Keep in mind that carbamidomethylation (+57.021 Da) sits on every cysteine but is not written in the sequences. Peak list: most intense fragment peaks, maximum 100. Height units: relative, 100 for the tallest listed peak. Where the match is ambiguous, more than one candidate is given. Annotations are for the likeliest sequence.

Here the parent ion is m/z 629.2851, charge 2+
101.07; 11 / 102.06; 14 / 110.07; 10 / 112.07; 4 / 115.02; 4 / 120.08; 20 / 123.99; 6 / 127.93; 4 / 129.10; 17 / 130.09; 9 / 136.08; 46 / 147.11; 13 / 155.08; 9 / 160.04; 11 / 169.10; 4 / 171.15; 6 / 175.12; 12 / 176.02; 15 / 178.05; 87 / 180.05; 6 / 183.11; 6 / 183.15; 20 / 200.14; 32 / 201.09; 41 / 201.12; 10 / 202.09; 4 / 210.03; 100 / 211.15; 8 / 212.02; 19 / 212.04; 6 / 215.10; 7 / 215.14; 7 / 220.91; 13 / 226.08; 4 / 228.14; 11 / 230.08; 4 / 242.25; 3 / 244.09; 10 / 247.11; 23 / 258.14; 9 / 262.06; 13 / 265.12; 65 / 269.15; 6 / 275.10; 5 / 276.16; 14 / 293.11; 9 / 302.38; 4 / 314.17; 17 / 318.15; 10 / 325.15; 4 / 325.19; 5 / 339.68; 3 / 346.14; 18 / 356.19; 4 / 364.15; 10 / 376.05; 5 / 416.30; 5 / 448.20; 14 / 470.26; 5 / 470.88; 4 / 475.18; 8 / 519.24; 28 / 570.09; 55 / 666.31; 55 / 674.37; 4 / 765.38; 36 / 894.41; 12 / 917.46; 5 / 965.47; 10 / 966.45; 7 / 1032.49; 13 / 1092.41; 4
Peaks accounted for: y1 = 147.11 | y2 = 276.16 | y4 = 448.20 | y5 = 519.24 | y6 = 666.31 | y7 = 765.38 | y8 = 894.41 | y9 = 965.47 | b2 = 293.11 | b3 = 364.15 | y1-H2O = 129.10 | y1-NH3 = 130.09 | y2-H2O = 258.14 | y6-NH3++ = 325.15 | b2-H2O = 275.10 | b3-H2O = 346.14 | b4-H2O = 475.18 | a1 = 102.06 | a2 = 265.12 | int. AGD = 244.09 | Imm-F = 120.08 | Imm-Y = 136.08
Call: EYAEVFAGDEK - 99%
Mods: none | Error: -0.4 ppm | Matched intensity: 39% | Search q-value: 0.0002 | Precursor neutral mass: 1256.556 Da

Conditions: The digesting enzyme was trypsin. Instrument | Orbitrap Fusion. Note that fragments of known charge are reported as if singly charged.